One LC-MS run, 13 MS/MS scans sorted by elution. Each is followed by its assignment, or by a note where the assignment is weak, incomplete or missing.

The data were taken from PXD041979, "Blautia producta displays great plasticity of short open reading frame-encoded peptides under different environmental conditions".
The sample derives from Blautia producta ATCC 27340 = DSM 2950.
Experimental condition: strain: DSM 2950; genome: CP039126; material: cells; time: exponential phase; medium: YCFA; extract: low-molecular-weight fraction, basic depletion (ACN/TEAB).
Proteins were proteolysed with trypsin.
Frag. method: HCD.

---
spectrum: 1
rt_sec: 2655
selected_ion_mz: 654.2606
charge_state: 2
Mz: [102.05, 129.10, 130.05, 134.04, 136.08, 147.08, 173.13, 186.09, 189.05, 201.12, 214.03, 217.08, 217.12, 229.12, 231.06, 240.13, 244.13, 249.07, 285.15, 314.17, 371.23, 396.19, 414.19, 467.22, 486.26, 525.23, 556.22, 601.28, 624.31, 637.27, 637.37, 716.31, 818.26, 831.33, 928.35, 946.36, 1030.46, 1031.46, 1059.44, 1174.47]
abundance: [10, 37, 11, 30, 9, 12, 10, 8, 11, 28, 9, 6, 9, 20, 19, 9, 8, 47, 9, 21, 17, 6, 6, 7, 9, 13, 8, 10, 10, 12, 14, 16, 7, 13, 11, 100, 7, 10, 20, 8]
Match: KLEDDDDDLDD
Confidence: secure, 99%
Bonds covered: 8 of 10
Precursor neutral mass: 1306.507 Da
Fragment assignments:
- imm. E, 102.05
- y1, 134.04
- int. DL-CO, 201.12
- int. DL, 229.12
- y2-H2O, 231.06
- y2, 249.07
- b3, 371.23
- b4, 486.26
- b5, 601.28
- b6, 716.31
- b7, 831.33
- b8-H2O, 928.35
- b8, 946.36
- b9, 1059.44
- b10, 1174.47

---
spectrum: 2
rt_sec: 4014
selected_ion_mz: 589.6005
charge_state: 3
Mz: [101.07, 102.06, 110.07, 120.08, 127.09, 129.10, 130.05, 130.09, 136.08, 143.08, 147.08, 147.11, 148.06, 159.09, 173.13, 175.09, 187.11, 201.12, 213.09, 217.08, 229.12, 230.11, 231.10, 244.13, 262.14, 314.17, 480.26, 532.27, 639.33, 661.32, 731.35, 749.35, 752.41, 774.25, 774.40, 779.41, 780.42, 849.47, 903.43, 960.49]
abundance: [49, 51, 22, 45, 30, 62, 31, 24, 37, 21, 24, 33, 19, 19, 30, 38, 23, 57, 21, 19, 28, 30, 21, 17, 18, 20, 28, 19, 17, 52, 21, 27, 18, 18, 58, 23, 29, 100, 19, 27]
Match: SMN[+0.9840]EEDVSVIEQAGEK selected as M+1
Confidence: favoured, 80%
Alternative assignments: SMNEEDVSVIEQAGEK selected as M+2 [outside chance, 10%]
Precursor neutral mass: 1765.780 Da (M+1 peak)
Fragment assignments for the first candidate:
- imm. Q, 101.07
- imm. E, 102.06
- y1-H2O, 129.10
- y1-NH3, 130.09
- y1, 147.11
- y5, 532.27
- y6, 661.32
- y7, 774.40
- y9, 960.49

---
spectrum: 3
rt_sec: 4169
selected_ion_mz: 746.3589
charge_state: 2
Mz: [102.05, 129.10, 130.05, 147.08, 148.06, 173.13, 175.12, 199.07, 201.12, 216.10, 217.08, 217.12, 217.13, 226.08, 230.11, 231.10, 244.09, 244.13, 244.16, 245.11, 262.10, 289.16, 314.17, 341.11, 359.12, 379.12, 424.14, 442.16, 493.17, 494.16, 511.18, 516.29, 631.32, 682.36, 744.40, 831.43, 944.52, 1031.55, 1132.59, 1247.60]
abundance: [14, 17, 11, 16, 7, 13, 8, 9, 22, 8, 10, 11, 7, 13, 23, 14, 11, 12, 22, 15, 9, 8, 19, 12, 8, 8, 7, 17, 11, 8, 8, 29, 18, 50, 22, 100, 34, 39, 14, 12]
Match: ENDTSISLDNLNR selected as M+1
Confidence: secure, 99%
Bonds covered: 10 of 12
Precursor neutral mass: 1490.703 Da (M+1 peak)
Fragment assignments:
- a1, 102.05
- int. SI-CO, 173.13
- y1, 175.12
- int. DT-H2O, 199.07
- int. SI, 201.12
- a2, 216.10
- int. DT, 217.08
- b2-H2O, 226.08
- b2, 244.09
- y2, 289.16
- b3-H2O, 341.11
- b3, 359.12
- b4-H2O, 442.16
- y4, 516.29
- y5, 631.32
- y6, 744.40
- y7, 831.43
- y8, 944.52
- y9, 1031.55
- y10, 1132.59

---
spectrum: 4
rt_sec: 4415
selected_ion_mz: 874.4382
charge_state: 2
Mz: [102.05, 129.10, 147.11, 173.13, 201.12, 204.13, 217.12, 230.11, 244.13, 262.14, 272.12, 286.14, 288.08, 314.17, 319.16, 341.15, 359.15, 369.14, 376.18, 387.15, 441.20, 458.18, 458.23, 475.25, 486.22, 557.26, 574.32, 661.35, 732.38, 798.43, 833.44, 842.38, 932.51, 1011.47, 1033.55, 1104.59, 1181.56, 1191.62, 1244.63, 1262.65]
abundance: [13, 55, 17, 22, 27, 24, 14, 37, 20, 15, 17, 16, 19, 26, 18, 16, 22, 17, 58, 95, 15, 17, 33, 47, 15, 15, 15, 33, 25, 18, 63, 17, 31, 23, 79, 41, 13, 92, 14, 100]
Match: VGDDVASATVTASVVGN[+0.9840]GK
Confidence: secure, 98%
Bonds covered: 16 of 18
Precursor neutral mass: 1746.862 Da
Fragment assignments:
- a2, 129.10
- y1, 147.11
- int. TV-CO, 173.13
- int. TV, 201.12
- y2, 204.13
- int. ASA, 230.11
- a3, 244.13
- b3, 272.12
- int. DVA, 286.14
- int. GDD, 288.08
- y3, 319.16
- y4-NH3, 359.15
- b4-H2O, 369.14
- y4, 376.18
- b4, 387.15
- y10-NH3++, 458.23
- y5, 475.25
- b5, 486.22
- b6, 557.26
- y6, 574.32
- y7, 661.35
- y8, 732.38
- y9, 833.44
- y10, 932.51
- y11, 1033.55
- y12, 1104.59
- y13, 1191.62
- y14-H2O, 1244.63
- y14, 1262.65

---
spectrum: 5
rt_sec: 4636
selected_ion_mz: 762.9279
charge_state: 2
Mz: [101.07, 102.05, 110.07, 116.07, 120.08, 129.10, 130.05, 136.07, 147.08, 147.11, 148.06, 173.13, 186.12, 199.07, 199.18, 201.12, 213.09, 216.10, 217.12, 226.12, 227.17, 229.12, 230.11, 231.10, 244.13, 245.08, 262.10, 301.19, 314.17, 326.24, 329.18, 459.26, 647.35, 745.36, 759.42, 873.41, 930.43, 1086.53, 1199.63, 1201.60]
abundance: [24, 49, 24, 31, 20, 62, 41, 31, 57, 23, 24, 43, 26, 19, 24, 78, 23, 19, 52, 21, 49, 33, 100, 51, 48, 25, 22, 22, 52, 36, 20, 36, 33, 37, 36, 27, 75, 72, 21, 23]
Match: IIVIGVGGAGNN[+0.9840]AVNR
Confidence: favoured, 80%
Alternative assignments: IIVIGVGGAGN[+0.9840]NAVNR [outside chance, 5%]
Precursor neutral mass: 1523.841 Da
Fragment assignments for the first candidate:
- a2, 199.18
- b2, 227.17
- b3, 326.24
- y4, 459.26
- y7, 745.36
- y9, 873.41
- y10, 930.43
- y12, 1086.53

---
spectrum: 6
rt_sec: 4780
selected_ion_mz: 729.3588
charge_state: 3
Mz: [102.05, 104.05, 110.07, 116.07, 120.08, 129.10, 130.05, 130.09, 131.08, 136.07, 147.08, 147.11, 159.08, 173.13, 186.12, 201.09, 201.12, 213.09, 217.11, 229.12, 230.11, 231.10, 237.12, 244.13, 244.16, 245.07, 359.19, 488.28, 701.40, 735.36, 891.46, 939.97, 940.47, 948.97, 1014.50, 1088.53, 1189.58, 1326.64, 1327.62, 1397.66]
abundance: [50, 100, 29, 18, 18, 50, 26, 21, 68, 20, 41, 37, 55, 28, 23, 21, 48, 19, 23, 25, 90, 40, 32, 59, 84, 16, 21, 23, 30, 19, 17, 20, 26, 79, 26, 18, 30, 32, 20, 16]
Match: SAMN[+0.9840]GTILAHTDGNTPNLMVK
Confidence: probable, 90%
Bonds covered: 9 of 20
Precursor neutral mass: 2185.055 Da
Fragment assignments:
- imm. M, 104.05
- imm. H, 110.07
- y1-H2O, 129.10
- y1-NH3, 130.09
- a2, 131.08
- y1, 147.11
- b2, 159.08
- y6, 701.40
- y17++, 891.46
- y18-H2O++, 939.97
- y18-NH3++, 940.47
- y18++, 948.97
- y19++, 1014.50
- y10, 1088.53
- y11, 1189.58
- y12, 1326.64
- y13, 1397.66

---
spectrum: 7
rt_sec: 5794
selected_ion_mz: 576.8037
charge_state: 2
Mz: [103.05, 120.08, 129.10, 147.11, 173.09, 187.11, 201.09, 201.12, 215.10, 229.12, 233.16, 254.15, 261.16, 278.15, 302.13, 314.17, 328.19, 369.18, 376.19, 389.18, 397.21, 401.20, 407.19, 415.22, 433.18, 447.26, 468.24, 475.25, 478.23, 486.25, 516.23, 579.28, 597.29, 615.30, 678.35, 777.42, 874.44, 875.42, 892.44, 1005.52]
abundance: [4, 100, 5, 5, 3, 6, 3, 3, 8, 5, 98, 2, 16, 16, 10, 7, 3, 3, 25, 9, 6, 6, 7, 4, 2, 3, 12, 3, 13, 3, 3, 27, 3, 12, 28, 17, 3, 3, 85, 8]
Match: FIDVVTAEMK
Confidence: secure, 99%
Bonds covered: 9 of 9
Precursor neutral mass: 1151.593 Da
Fragment assignments:
- imm. F, 120.08
- y1-H2O, 129.10
- y1, 147.11
- int. TA, 173.09
- int. DV-CO, 187.11
- int. AE, 201.09
- int. VT, 201.12
- int. DV, 215.10
- int. ID, 229.12
- a2, 233.16
- b2, 261.16
- y2, 278.15
- int. TAE, 302.13
- int. DVV, 314.17
- int. IDV, 328.19
- b3, 376.19
- y3-H2O, 389.18
- int. VTAE, 401.20
- y3, 407.19
- int. DVVT, 415.22
- int. TAEM, 433.18
- a4, 447.26
- b4, 475.25
- y4, 478.23
- y5, 579.28
- y6, 678.35
- y7, 777.42
- y8-H2O, 874.44
- y8-NH3, 875.42
- y8, 892.44
- y9, 1005.52

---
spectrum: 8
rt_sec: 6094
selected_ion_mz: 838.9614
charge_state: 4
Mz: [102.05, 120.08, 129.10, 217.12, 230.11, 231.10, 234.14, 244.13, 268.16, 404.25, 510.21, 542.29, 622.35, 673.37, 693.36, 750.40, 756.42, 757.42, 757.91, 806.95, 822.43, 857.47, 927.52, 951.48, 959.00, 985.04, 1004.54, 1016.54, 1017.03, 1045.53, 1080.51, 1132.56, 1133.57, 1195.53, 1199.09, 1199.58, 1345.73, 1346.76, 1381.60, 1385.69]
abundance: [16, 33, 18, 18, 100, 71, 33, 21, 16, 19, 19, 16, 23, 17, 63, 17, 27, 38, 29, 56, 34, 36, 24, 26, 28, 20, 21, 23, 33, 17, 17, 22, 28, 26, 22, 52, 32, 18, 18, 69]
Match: KTIDKFQEELLPAVIQIPGVSGNTGEGVQGVK selected as M+1
Confidence: uncertain, 60%
Precursor neutral mass: 3351.816 Da (M+1 peak)
Fragment assignments:
- imm. E, 102.05
- imm. F, 120.08
- y1-H2O, 129.10
- int. GVS, 244.13
- b11++, 673.37
- y15++, 693.36
- b13++, 757.42
- b14++, 806.95
- b16++, 927.52
- y11, 1045.53
- y12, 1132.56
- y12 iso1, 1133.57
- b11, 1345.73
- y15, 1385.69

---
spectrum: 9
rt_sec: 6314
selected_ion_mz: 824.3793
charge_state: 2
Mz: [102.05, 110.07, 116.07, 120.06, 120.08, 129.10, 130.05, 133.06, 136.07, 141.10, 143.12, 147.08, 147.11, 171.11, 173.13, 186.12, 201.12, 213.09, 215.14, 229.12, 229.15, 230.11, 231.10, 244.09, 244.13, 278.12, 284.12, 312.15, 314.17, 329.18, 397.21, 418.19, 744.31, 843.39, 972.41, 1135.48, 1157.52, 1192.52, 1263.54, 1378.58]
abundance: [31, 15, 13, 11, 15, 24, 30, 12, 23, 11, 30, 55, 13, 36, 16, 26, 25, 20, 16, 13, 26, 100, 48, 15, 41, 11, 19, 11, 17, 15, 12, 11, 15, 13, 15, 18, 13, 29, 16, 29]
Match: AVVDAGYEVTEITMQ plus a sodium ion in place of a proton (+21.982 Da), site not determined
Confidence: probable, 90%
Precursor neutral mass: 1646.744 Da
Fragment assignments:
- imm. E, 102.05
- y1-NH3, 130.05
- imm. Y, 136.07
- a2, 143.12
- y1, 147.08
- b2, 171.11
- int. DAG, 244.09
- y2, 278.12
- int. VVD, 314.17
- y6, 744.31
- y7, 843.39
- y9, 1135.48
- y10, 1192.52
- y11, 1263.54
- y12, 1378.58

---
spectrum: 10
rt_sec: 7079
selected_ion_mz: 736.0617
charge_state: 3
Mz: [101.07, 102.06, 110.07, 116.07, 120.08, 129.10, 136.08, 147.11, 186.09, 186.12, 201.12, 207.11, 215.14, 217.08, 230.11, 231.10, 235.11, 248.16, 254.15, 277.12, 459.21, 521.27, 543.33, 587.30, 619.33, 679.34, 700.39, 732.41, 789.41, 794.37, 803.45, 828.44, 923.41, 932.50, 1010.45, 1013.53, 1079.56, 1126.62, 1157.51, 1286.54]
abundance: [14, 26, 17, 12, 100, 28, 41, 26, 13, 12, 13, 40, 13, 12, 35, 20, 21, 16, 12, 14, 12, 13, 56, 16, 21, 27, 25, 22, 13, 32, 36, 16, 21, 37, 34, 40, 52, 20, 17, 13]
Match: KISEEIQGQIFEALTELEK selected as M+1
Confidence: secure, 99%
Bonds covered: 10 of 18
Precursor neutral mass: 2205.163 Da (M+1 peak)
Fragment assignments:
- imm. Q, 101.07
- imm. E, 102.06
- imm. F, 120.08
- y1-H2O, 129.10
- y1, 147.11
- int. QG, 186.09
- int. IS, 201.12
- int. LT, 215.14
- int. SE, 217.08
- int. TE, 231.10
- int. FE, 277.12
- int. ISEE, 459.21
- b5, 587.30
- y5, 619.33
- b6, 700.39
- y6, 732.41
- y7, 803.45
- b7, 828.44
- y8, 932.50
- b9, 1013.53
- y9, 1079.56

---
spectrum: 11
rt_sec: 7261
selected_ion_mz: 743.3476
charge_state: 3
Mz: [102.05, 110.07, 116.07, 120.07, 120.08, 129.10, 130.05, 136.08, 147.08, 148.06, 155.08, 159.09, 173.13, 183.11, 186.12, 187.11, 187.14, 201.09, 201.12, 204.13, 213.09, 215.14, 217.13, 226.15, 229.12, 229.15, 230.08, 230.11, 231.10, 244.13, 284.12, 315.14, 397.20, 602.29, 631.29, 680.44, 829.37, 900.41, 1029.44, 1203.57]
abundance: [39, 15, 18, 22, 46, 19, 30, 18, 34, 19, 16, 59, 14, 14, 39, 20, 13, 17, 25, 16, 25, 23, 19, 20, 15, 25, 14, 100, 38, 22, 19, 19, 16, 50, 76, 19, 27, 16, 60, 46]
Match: DNWQFVSFPGLSHMFTEGK selected as M+1
Confidence: uncertain, 60%
Precursor neutral mass: 2227.021 Da (M+1 peak)
Fragment assignments:
- imm. E, 102.05
- imm. H, 110.07
- imm. F, 120.08
- y1-H2O, 129.10
- imm. W, 159.09
- y2-H2O, 186.12
- y2-NH3, 187.11
- y2, 204.13
- b2, 230.08
- y11++, 602.29
- y11, 1203.57

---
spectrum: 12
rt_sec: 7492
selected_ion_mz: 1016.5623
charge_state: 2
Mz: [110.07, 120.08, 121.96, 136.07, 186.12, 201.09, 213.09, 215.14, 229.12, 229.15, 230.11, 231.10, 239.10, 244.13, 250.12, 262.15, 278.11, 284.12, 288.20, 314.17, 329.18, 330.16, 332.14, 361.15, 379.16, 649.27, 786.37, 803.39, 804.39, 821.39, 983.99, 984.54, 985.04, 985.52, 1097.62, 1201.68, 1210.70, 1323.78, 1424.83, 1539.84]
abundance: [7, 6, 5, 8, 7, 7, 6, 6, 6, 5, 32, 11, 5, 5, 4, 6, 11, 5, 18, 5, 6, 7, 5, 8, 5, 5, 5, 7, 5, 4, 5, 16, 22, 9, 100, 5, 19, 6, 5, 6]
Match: NYTLDTLIPQVGVITDIR selected as M+1
Confidence: probable, 90%
Bonds covered: 8 of 17
Precursor neutral mass: 2031.110 Da (M+1 peak)
Fragment assignments:
- imm. Y, 136.07
- int. TL, 215.14
- int. LD, 229.12
- a2, 250.12
- b2, 278.11
- y2, 288.20
- int. TLD, 330.16
- b3-H2O, 361.15
- b3, 379.16
- b7-H2O, 803.39
- b7, 821.39
- y10, 1097.62
- y11, 1210.70
- y12, 1323.78
- y13, 1424.83
- y14, 1539.84

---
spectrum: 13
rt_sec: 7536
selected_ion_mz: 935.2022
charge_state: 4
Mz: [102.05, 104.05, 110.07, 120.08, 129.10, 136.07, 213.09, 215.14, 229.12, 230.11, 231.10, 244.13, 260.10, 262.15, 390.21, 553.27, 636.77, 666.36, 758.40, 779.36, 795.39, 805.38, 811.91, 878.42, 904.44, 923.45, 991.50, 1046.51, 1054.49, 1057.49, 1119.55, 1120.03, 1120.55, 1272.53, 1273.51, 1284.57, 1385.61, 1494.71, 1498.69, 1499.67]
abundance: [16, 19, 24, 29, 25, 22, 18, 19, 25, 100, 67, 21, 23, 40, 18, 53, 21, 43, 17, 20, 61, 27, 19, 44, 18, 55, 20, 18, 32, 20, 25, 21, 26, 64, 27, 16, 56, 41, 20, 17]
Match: VEEIHEGAYDELIEQVMQKPITEMQELYNTR selected as M+2
Confidence: favoured, 70%
Alternative assignments: VEEIHEGAYDELIEQVMQ[+0.9840]KPITEMQELYNTR selected as M+1 [outside chance, 10%]; VEEIHEGAYDELIEQ[+0.9840]VMQKPITEMQELYNTR selected as M+1 [outside chance, 10%]
Precursor neutral mass: 3736.780 Da (M+2 peak)
Fragment assignments for the first candidate:
- imm. E, 102.05
- imm. M, 104.05
- imm. H, 110.07
- imm. Y, 136.07
- int. TE-H2O, 213.09
- int. IT, 215.14
- b2, 229.12
- int. TE, 231.10
- int. MQ, 260.10
- y3, 390.21
- y4, 553.27
- b11++, 636.77
- y5, 666.36
- y6, 795.39
- y13++, 811.91
- y7, 923.45
- y17-NH3++, 1046.51
- y8, 1054.49
- b18++, 1057.49
- b11, 1272.53
- y10, 1284.57
- b12, 1385.61
- y12, 1494.71
- b13, 1498.69